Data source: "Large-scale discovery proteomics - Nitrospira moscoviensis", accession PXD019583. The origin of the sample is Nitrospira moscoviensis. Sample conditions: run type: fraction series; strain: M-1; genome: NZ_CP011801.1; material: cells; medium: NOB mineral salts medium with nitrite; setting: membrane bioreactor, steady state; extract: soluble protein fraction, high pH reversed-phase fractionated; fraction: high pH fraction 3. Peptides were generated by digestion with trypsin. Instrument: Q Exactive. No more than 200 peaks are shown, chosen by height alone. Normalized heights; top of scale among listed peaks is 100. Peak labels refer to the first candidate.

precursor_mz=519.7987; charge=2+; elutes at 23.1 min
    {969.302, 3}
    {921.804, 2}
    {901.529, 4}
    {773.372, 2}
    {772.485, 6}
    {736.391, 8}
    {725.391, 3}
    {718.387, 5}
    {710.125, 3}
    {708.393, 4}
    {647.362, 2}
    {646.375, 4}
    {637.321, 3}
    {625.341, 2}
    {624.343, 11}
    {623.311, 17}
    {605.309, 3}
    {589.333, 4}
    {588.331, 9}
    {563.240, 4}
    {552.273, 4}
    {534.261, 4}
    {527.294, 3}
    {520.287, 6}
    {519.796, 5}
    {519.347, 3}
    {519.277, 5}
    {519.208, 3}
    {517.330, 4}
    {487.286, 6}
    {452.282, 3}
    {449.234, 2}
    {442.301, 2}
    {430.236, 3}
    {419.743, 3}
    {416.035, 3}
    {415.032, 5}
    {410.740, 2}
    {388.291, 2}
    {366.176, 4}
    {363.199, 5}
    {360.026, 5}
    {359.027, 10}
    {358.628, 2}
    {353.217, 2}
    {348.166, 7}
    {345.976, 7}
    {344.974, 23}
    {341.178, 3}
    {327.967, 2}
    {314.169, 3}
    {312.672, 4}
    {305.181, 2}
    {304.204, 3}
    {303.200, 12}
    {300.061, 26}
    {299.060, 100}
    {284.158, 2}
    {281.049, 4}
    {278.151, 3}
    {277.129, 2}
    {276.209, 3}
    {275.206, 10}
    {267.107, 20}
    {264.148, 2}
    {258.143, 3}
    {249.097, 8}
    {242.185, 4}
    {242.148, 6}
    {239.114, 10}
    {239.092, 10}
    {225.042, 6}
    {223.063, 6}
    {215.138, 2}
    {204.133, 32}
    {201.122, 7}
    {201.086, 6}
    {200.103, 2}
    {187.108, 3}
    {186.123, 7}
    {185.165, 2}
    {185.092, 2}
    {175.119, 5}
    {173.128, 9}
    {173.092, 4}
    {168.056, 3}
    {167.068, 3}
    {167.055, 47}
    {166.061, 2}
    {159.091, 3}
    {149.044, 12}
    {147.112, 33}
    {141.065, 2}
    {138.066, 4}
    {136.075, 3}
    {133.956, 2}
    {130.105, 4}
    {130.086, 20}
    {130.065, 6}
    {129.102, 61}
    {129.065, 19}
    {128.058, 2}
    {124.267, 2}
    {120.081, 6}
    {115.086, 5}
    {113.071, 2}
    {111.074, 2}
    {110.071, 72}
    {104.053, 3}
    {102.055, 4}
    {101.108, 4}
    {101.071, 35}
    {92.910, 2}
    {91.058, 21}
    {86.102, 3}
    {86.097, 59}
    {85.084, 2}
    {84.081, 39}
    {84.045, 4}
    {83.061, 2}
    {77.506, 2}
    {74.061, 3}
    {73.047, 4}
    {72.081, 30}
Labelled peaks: 72.081 imm V | 84.045 imm E-H2O | 84.081 imm K-NH3 | 85.084 imm K-NH3 isotope | 86.097 imm L/I | 101.108 imm K | 102.055 imm E | 110.071 imm H | 111.074 imm H isotope | 129.102 y1-H2O | 130.086 y1-NH3 | 130.105 y1-H2O isotope | 147.112 y1 | 186.123 y2-H2O | 187.108 y2-NH3 | 204.133 y2 | 239.114 a2 | 249.097 b2-H2O | 258.143 SVA internal | 267.107 b2 | 303.200 y3 | 304.204 y3 isotope | 348.166 b3-H2O | 366.176 b3 | 519.796 precursor 2+ | 534.261 b5-H2O | 552.273 b5 | 623.311 b6 | 718.387 b7-H2O | 736.391 b7 | 772.485 y8 | 901.529 y9
Proposed peptides:
* HEVSVALVGK, almost certain
Modifications: none | Theoretical neutral mass: 1037.5869 Da | Precursor mass error: -3.9 ppm | From protein: CTP synthase (pyrG, A0A0K2GFH0) | Organism: Nitrospira moscoviensis | Precursor neutral mass: 1037.583 Da